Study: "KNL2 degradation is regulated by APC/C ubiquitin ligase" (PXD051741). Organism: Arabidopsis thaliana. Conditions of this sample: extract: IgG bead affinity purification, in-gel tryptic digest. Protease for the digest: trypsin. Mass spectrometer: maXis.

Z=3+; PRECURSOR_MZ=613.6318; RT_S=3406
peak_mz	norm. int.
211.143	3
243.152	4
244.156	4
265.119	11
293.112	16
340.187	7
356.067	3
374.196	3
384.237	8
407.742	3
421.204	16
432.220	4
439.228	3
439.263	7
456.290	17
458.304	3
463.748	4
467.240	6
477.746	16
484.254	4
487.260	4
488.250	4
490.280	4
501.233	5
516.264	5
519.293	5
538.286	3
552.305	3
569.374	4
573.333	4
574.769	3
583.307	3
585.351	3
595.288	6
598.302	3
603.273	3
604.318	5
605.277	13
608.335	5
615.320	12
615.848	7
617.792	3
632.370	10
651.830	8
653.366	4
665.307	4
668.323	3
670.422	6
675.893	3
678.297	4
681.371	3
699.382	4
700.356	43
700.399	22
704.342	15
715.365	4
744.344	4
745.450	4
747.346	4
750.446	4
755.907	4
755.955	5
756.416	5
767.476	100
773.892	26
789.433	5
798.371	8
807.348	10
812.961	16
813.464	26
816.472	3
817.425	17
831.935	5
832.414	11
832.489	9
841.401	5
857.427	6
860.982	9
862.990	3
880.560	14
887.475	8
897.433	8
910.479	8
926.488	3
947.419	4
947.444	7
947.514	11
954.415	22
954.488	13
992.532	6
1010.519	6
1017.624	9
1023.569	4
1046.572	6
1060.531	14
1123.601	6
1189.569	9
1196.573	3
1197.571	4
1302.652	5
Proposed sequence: YEFPLELDLDREDGK (confidence 99%)
Molecular formula: C82H123N19O29
Error: +0.1 ppm
Intensity explained: 20%
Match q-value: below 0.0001
Residues the ladder does not order: Y1-E2, L9-K15
Peaks accounted for: 832.414 y7 | 947.444 y8 | 1060.531 y9 | 1189.569 y10 | 595.288 y10^2 | 1302.652 y11 | 651.830 y11^2 | 700.356 y12^2 | 467.240 y12^3 | 773.892 y13^2 | 516.264 y13^3 | 293.112 b2 | 265.119 a2